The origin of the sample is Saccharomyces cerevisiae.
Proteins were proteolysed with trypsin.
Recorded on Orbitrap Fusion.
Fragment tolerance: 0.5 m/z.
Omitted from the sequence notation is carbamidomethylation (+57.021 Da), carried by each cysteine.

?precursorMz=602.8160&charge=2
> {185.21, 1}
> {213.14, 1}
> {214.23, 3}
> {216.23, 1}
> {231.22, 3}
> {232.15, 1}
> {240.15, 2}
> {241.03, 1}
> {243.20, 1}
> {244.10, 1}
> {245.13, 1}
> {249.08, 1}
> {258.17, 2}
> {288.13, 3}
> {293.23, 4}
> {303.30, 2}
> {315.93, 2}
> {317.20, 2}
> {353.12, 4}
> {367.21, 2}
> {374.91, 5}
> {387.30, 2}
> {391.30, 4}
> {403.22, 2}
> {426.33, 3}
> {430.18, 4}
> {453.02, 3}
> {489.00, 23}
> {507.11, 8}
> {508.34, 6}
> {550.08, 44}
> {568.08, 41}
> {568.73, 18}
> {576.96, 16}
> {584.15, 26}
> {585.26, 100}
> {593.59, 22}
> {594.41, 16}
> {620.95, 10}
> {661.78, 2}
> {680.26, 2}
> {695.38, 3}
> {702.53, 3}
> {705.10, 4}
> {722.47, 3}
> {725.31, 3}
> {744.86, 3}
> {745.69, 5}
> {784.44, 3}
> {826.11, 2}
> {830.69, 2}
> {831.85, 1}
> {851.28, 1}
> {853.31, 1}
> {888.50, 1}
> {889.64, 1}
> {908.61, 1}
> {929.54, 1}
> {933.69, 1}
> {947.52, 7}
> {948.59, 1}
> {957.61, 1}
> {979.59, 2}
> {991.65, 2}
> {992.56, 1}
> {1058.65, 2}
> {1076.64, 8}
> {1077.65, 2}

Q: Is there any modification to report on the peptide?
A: None to report.

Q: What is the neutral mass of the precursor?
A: Multiplying (m/z − 1.00728) by 2 gives a neutral mass of 1203.617 Da.

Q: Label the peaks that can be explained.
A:
* 784.44 = y6
* 947.52 = y7 +Y
* 1076.64 = y8 +E
* 568.08 = b4
* 231.22 = y2-NH3
* 240.15 = b2-H2O
* 403.22 = b3-H2O
* 680.26 = b5-NH3
* 593.59 = parent-H2O 2+
* 948.59 = y7 M+1
* 1077.65 = y8 M+1

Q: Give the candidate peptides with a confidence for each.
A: KEYFEFITK [confident, 99%]

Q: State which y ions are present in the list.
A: y6, y7 and y8.

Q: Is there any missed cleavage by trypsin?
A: 1, located after K1.

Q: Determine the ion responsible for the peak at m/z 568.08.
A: Ion: b4. m/z: 568.08. Corresponds to the first 4 residues (KEYF), charge 1+.

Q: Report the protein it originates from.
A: Intracellular protein transport protein USO1 (USO1, P25386), residues 643 to 651.